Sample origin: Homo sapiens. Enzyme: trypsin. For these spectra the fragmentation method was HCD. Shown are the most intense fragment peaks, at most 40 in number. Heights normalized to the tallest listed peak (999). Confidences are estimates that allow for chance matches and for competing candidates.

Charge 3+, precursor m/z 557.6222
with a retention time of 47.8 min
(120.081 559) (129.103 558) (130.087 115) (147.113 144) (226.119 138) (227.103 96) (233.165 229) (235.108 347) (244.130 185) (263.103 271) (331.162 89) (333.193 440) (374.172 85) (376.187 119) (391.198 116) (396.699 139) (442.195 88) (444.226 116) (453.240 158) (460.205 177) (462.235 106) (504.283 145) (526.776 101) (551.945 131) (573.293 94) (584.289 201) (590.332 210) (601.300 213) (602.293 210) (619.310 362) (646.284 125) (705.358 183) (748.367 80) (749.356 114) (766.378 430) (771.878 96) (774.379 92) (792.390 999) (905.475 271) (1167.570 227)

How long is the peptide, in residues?
Residue count: 13.

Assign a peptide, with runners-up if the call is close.
KDFIN[Deamidated]FISDKEWK
Chance of being right: 99%

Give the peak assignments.
120.081 (Imm-F); 129.103 (y1-H2O); 130.087 (y1-NH3); 147.113 (y1); 226.119 (b2-H2O); 227.103 (b2-NH3); 235.108 (DF-CO internal); 244.130 (b2); 263.103 (DF internal); 331.162 (SDK internal); 333.193 (y2); 374.172 (b3-NH3); 376.187 (DFI internal); 391.198 (b3); 396.699 (y6^2); 444.226 (y3-H2O); 453.240 (y7^2); 460.205 (SDKE internal); 462.235 (y3); 504.283 (b4); 526.776 (y8^2); 551.945 (precursor-NH3^3); 584.289 (y9^2); 590.332 (y4); 601.300 (b5-H2O); 619.310 (b5); 705.358 (y5); 748.367 (b6-H2O); 749.356 (b6-NH3); 766.378 (b6); 771.878 (y12^2); 774.379 (y6-H2O); 792.390 (y6); 905.475 (y7); 1167.570 (y9)

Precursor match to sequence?
Expected m/z 557.6190; deviation +5.7 ppm.